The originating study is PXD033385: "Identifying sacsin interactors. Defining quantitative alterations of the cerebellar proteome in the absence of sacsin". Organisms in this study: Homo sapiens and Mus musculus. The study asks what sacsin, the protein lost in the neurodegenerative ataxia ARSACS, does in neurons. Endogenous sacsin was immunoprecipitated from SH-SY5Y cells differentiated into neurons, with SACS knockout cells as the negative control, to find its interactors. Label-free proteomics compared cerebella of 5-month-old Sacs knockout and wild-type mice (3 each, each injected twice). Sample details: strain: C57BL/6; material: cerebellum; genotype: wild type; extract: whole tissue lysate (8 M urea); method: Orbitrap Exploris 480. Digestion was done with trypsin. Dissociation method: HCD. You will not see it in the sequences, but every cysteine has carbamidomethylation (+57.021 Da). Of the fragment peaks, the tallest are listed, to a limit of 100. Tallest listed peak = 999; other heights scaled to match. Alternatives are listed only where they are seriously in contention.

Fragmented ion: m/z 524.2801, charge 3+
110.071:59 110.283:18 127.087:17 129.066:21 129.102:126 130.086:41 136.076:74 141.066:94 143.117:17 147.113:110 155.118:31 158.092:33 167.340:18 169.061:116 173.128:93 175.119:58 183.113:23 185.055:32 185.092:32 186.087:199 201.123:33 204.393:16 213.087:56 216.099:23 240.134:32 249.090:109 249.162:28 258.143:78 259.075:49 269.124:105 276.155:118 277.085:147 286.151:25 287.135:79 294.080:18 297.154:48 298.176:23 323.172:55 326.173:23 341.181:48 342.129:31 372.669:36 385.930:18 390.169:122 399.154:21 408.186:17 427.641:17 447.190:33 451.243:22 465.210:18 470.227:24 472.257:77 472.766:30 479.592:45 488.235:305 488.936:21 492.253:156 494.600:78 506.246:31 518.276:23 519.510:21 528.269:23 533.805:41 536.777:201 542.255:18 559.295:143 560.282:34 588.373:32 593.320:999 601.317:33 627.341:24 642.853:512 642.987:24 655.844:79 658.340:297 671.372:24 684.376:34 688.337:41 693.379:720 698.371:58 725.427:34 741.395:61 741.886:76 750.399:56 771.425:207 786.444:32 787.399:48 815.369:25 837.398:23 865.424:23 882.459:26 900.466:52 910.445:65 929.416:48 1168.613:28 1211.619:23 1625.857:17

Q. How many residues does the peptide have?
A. Its length is 14 residues.

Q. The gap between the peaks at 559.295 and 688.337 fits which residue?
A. For a gap of 129.042, the match is glutamate (E), with residue mass 129.043.

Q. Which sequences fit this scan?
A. ANTVLERVEGAQQR - 0.99

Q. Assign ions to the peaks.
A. 593.320 = y10^2; 693.379 = y12^2; 642.853 = y11^2; 536.777 = y9^2; 186.087 = b2; 559.295 = y5; 169.061 = b2-NH3; 269.124 = b3-H2O; 173.128 = internal TV-CO; 287.135 = b3; 472.257 = y8^2; 741.886 = y13-NH3^2; 741.395 = y13-H2O^2; 175.119 = y1; 750.399 = y13^2; 787.399 = y7; 688.337 = y6; 684.376 = y12-H2O^2; 158.092 = a2; 201.123 = internal TV; 1168.613 = y10-NH3; 286.151 = y2-NH3; 528.269 = y9-NH3^2; 518.276 = prec-H2O^3; 216.099 = internal NT; 183.113 = internal TV-H2O; 129.066 = internal GA
Likely interfering peptide: IM[Oxidation]RPDDANVAGNVHGGTILK [z=4] - 147.113 = y1; 588.373 = y6; 725.427 = y7; 815.369 = b7; 929.416 = b8